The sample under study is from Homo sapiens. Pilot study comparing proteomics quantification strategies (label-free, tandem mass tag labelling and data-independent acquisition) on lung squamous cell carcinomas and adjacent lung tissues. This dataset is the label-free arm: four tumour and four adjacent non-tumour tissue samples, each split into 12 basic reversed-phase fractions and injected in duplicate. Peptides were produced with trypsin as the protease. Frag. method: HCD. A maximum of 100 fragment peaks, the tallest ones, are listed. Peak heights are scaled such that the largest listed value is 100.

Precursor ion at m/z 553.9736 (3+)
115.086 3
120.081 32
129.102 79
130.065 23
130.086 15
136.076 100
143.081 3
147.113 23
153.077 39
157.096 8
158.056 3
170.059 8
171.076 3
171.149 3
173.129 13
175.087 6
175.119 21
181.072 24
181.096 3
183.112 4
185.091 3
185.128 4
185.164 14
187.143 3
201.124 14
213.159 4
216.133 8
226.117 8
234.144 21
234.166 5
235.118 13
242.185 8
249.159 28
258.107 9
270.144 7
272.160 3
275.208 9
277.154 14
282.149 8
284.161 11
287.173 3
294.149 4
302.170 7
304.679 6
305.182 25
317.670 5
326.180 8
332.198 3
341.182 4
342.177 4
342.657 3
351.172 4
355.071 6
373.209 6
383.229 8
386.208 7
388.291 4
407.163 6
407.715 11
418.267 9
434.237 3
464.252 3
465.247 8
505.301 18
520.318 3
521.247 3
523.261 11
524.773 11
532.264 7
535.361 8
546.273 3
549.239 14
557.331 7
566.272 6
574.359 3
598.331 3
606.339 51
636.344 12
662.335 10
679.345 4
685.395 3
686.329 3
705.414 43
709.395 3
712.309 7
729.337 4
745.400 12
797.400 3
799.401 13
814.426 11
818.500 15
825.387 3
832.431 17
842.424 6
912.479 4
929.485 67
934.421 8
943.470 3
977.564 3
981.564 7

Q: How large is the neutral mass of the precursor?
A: 1658.899 Da, where the mass equals 3 times (m/z − 1.00728).

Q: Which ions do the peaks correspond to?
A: 147.113 y(1) +K, 234.144 y(2) +S, 305.182 y(3) +A, 418.267 y(4) +L, 505.301 y(5) +S, 606.339 y(6) +T, 705.414 y(7) +V, 818.500 y(8) +L, 981.564 y(9) +Y, 181.072 b(1) +(+43.01)-H, 566.272 b(5), 679.345 b(6) +I, 842.424 b(7) +Y, 129.102 y(1)-H2O, 130.086 y(1)-NH3, 216.133 y(2)-H2O, 287.173 y(3)-H2O, 201.124 y(4)-NH3^2, 407.163 b(3)-NH3, 549.239 b(5)-NH3, 662.335 b(6)-NH3, 825.387 b(7)-NH3, 153.077 a(1), 814.426 a(7), 258.107 DAA internal, 272.160 SLA internal, 284.161 TSL-H2O internal, 302.170 TSL internal, 373.209 TSLA internal, 136.076 imm(Y)

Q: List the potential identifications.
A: (+43.01)-HKDAAIYLVTSLASK
Confidence: secure

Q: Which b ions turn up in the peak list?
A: b1, b5, b6 and b7.